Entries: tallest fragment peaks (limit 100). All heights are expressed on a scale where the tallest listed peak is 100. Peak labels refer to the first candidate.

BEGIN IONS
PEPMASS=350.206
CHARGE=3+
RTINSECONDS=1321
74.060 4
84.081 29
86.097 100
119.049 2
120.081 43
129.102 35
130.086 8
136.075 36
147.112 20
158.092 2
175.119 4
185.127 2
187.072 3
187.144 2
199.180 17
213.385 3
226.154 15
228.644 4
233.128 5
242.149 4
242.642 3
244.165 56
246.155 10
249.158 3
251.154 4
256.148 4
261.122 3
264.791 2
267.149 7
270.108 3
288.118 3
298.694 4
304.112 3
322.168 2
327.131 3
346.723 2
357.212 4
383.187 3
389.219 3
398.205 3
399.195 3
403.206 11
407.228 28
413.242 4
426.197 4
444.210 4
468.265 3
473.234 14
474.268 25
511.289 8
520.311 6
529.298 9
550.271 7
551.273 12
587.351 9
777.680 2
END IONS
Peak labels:
ion	m/z
imm(L/I)	86.097
y2	244.165
imm(Y)	136.075
y1-H2O	129.102
imm(K-NH3)	84.081
y3	407.228
y1	147.112
y2-H2O	226.154
b5	529.298
y1-NH3	130.086
b5-H2O	511.289
y4	520.311
internal-YP-CO	233.128
y1^2+	74.060
b3	357.212
b5-H2O^2+	256.148
internal-YP	261.122
y8^2+	468.265
internal-DAT-H2O	270.108
internal-DAT	288.118
y3-H2O	389.219
internal-DA	187.072
Candidate: LKDATIYPK
Confidence: 0.99
Alternative assignments: none
Modified residues: none | Elemental formula: C49H81N11O14 | Calculated monoisotopic mass: 1047.5964 Da | Cleavages seen: 6 of 8 | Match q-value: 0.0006 | Source protein: Na(+)-translocating NADH-quinone reductase subunit B (nqrB, A0A1H4JDX9) | Order not shown by the fragments: K2-D3, A4-T5

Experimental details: Sample origin: Maribacter sp. MAR_2009_72. Recorded for this sample: strain: MAR_2009_72 (DSM 29384); material: cells; medium: HaHa_100V with 0.3 g/L casamino acids; treatment: galactose; dose: 2 g/L; time: harvest at OD600 0.25. The enzyme used for digestion was trypsin. Peptides were fragmented with HCD and the spectra were recorded on Q Exactive HF.